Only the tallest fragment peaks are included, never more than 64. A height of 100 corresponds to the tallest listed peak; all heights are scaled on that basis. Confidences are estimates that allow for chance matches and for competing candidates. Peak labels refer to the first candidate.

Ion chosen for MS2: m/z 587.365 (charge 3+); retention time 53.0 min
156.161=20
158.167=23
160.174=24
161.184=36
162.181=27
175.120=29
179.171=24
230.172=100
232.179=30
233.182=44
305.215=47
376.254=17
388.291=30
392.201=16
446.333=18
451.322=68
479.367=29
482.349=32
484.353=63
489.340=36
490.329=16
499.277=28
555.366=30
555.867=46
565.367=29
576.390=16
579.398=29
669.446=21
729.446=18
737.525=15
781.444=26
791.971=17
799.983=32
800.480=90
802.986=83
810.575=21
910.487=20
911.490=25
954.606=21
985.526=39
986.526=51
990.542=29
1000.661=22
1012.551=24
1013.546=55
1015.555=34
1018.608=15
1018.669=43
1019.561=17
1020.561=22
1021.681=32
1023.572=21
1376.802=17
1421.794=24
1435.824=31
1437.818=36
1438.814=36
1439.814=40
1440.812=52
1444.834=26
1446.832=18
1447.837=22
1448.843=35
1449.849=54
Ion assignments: 451.322 [y1], 565.367 [y2], 781.444 [y4], 910.487 [y5], 1023.572 [y6], 737.525 [b1], 490.329 [b3^2+], 305.215 [tag ion]
Putative peptide: [TMTpro]-K[TMTpro]IESENK[TMTpro] 90%
Modified residues: a TMTpro tag on the N-terminus, a TMTpro tag on K1 and a TMTpro tag on K7
Formula: C59[13C]21H137N13[15N]6O23
Calculated monoisotopic mass: 1759.0661 Da
Intensity explained: 12%
Bonds covered: 5 of 6
Neutral mass: 1759.073 Da
Order not shown by the fragments: S4-E5

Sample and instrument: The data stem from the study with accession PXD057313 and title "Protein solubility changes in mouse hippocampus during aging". The sample derives from Mus musculus. Sample details: run type: fraction series; material: hippocampus; fraction: 1. The peptides result from digestion with trypsin. Instrument = Orbitrap Exploris 480; fragmentation = HCD.